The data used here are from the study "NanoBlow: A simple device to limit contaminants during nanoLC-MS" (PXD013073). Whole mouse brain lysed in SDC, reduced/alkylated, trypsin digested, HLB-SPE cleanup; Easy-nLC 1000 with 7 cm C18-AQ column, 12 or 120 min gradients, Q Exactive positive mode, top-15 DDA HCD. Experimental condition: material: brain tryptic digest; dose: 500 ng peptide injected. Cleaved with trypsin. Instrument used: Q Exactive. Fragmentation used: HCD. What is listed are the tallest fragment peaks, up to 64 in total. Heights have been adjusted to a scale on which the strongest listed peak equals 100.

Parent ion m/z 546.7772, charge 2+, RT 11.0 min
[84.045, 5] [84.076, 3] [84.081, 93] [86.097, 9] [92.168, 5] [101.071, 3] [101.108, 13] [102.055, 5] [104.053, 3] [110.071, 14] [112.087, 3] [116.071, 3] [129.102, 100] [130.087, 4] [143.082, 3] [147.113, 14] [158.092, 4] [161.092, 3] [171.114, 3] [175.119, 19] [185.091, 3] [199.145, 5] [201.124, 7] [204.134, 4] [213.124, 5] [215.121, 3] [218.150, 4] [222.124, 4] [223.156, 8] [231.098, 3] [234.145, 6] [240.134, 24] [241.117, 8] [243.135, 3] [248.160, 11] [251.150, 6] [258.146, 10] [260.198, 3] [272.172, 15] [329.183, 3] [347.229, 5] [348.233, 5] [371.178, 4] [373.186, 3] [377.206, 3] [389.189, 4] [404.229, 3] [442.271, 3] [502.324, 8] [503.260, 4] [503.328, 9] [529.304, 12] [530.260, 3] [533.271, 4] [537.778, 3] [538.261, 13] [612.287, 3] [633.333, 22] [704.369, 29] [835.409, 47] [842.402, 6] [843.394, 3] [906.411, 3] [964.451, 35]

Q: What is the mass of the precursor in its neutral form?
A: 1091.540 Da; that is (m/z − 1.00728) times 2.

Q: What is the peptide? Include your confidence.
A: KEMASGVNTR, confident

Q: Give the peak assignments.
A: immonium K-NH3 = 84.081, y8 = 835.409, y9 = 964.451, y7 = 704.369, b2-H2O = 240.134, y6 = 633.333, y1 = 175.119, a1 = 101.108, p-NH3^2 = 538.261, b2 = 258.146, b2-NH3 = 241.117, immonium E = 102.055, immonium E-H2O = 84.045, b3-H2O = 371.178, b3 = 389.189, y1-NH3 = 158.092, y3-NH3 = 373.186, immonium M = 104.053, immonium R-NH3 = 112.087

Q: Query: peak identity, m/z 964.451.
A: The annotation at m/z 964.451 is y9, which stands for the last 9 residues (EMASGVNTR), charge 1+.

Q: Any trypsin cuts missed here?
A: Number missed: 1, directly after K1.